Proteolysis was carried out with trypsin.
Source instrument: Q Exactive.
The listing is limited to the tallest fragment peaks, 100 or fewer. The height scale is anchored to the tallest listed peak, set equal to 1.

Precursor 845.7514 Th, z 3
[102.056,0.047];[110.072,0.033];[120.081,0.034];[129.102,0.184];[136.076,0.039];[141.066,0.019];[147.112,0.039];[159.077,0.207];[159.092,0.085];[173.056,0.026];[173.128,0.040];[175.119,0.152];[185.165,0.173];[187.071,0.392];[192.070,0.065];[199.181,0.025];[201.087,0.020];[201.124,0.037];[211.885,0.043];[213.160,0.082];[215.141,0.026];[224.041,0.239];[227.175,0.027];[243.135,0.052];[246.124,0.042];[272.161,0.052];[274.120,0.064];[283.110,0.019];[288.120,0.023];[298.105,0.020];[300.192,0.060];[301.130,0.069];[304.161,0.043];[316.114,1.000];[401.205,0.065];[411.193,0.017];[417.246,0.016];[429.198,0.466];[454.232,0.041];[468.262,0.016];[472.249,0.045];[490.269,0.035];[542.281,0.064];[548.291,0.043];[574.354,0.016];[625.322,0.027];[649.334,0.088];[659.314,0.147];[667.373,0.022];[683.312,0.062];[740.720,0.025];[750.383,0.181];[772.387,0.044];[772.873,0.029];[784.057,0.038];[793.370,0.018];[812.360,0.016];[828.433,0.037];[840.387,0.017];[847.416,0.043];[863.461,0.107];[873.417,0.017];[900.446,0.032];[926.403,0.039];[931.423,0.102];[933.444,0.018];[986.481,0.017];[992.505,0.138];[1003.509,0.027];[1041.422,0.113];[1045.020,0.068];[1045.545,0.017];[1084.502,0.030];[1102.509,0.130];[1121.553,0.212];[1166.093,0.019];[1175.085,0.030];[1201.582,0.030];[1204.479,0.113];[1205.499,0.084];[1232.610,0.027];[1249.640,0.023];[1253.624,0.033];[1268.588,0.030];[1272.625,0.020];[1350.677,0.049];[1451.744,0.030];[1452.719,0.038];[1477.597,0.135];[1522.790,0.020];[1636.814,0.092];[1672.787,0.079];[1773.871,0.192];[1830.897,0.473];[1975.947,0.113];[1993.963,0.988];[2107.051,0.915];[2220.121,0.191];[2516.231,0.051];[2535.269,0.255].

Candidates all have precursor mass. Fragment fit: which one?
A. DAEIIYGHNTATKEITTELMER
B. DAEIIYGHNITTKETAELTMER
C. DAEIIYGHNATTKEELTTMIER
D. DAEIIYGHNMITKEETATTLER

C - DAEIIYGHNATTKEELTTMIER. b and y ion matches: 21 for A, 15 for B, 28 for C and 15 for D.

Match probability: 99%
Peaks accounted for: 102.056 [immonium E], 110.072 [immonium H], 136.076 [immonium Y], 159.077 [a2], 175.119 [y1], 187.071 [b2], 199.181 [internal II-CO], 201.087 [internal AE], 215.141 [internal LT], 227.175 [internal II], 243.135 [internal EI], 288.120 [a3], 298.105 [b3-H2O], 304.161 [y2], 316.114 [b3], 401.205 [a4], 411.193 [b4-H2O], 417.246 [y3], 429.198 [b4], 542.281 [b5], 548.291 [y4], 625.322 [y10^2], 649.334 [y5], 740.720 [y19^3], 750.383 [y6], 772.387 [b14^2], 863.461 [y7], 992.505 [y8], 1045.020 [y18-H2O^2], 1084.502 [b10], 1121.553 [y9], 1166.093 [y20-H2O^2], 1175.085 [y20^2], 1201.582 [y21-H2O^2], 1232.610 [y10-NH3], 1249.640 [y10], 1268.588 [b12-H2O], 1350.677 [y11], 1451.744 [y12], 1522.790 [y13], 1636.814 [y14], 1672.787 [b15], 1773.871 [y15], 1830.897 [y16], 1975.947 [y17-H2O], 1993.963 [y17], 2107.051 [y18], 2220.121 [y19]